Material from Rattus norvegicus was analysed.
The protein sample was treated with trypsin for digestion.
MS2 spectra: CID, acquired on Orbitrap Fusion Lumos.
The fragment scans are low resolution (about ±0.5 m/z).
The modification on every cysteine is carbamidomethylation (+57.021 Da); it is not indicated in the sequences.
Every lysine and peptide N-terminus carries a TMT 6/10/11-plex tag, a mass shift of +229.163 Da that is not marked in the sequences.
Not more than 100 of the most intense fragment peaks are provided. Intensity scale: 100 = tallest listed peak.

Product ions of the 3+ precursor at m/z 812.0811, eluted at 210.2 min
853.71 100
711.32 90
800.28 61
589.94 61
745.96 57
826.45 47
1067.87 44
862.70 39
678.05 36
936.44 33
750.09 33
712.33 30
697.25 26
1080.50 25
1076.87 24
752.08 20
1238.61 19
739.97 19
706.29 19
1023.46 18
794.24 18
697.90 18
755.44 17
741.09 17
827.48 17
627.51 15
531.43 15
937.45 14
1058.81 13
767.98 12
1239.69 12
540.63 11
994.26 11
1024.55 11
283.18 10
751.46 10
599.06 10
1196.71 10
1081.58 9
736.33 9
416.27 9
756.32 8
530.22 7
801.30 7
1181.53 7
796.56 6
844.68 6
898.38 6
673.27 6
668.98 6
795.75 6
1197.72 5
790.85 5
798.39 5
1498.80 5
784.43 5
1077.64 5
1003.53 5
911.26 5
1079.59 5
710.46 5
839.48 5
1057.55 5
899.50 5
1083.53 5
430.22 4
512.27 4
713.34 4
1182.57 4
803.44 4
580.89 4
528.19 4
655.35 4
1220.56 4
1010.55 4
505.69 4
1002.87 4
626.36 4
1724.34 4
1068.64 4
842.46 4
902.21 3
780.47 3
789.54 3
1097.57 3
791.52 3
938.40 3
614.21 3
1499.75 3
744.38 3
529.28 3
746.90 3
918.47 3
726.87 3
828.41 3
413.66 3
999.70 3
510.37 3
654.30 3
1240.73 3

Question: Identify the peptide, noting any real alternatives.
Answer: SVPLEAPSSVGTGSPQPPSFTY - very high

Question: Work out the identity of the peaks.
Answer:
| m/z | ion |
|---|---|
| 283.18 | y2 |
| 416.27 | b2 |
| 430.22 | y3 |
| 599.06 | b10(2+) |
| 614.21 | y5 |
| 626.36 | b4 |
| 627.51 | b11(2+) |
| 678.05 | b12(2+) |
| 706.29 | b13(2+) |
| 711.32 | y6 |
| 712.33 | y6 M+1 |
| 750.09 | b14(2+) |
| 755.44 | b5 |
| 756.32 | b5 M+1 |
| 789.54 | b15-H2O(2+) |
| 826.45 | b6 |
| 827.48 | b6 M+1 |
| 839.48 | y7 |
| 853.71 | b16-H2O(2+) |
| 862.70 | b16(2+) |
| 918.47 | y8-H2O |
| 936.44 | y8 |
| 937.45 | y8 M+1 |
| 994.26 | b19-H2O(2+) |
| 1010.55 | b8 |
| 1023.46 | y9 |
| 1024.55 | y9 M+1 |
| 1067.87 | b20-H2O(2+) |
| 1076.87 | b20(2+) |
| 1079.59 | b9-H2O |
| 1080.50 | y10 |
| 1081.58 | y10 M+1 |
| 1097.57 | b9 |
| 1181.53 | y11 |
| 1182.57 | y11 M+1 |
| 1196.71 | b10 |
| 1197.72 | b10 M+1 |
| 1220.56 | y12-H2O |
| 1238.61 | y12 |
| 1239.69 | y12 M+1 |
| 1498.80 | b14 |
| 1499.75 | b14 M+1 |

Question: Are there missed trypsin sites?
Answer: Missed cleavages: none.

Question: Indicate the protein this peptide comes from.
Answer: Zyxin (Zyx, D4A7U1), residues 390 to 411.

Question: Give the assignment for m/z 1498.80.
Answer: m/z 1498.80 is assigned as b14, that is, the first 14 residues (SVPLEAPSSVGTGS), charge 1+.